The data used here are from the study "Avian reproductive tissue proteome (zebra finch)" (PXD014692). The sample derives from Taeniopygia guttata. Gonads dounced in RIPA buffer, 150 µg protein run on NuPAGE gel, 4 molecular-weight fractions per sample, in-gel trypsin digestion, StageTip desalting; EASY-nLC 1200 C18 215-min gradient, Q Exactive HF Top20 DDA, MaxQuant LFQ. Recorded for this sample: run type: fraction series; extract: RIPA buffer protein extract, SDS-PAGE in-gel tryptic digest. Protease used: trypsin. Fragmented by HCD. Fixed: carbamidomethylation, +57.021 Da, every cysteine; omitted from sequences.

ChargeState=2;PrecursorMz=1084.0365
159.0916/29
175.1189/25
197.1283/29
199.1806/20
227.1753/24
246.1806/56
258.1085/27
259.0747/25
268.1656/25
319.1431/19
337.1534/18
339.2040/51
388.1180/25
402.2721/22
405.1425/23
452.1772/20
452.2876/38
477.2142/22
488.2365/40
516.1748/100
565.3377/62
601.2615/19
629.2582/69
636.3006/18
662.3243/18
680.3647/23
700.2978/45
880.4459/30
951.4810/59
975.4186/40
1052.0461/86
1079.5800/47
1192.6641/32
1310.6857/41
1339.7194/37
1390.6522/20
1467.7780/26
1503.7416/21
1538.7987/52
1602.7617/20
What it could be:
1. (-17.03)-QM(+15.99)EQIAQFLKAAEDYGVVK	99%
Modified residues: cyclisation to pyroglutamate on the N-terminus and oxidation on M2 | Elemental formula: C97H151N23O31S | Monoisotopic mass: 2166.0667 Da | Share of listed intensity explained: 69% | Backbone bonds with an ion: 14 of 18 | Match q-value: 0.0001 | Taxon: Taeniopygia guttata | Neutral mass: 2166.058 Da
Peak labels: 516.1748 -> b4, 1052.0461 -> precursor-CH4SO 2+, 629.2582 -> b5, 565.3377 -> y5, 951.4810 -> y9, 246.1806 -> y2, 1538.7987 -> y14, 1079.5800 -> y10, 700.2978 -> b6, 975.4186 -> b8, 1339.7194 -> y12, 1192.6641 -> y11, 880.4459 -> y8, 258.1085 -> int. EQ, 1467.7780 -> y13, 388.1180 -> b3, 259.0747 -> b2, 405.1425 -> int. M(+15.99)EQ, 680.3647 -> y6, 402.2721 -> y4, 1602.7617 -> b14, 452.1772 -> b4-CH4SO, 601.2615 -> a5, 636.3006 -> b6-CH4SO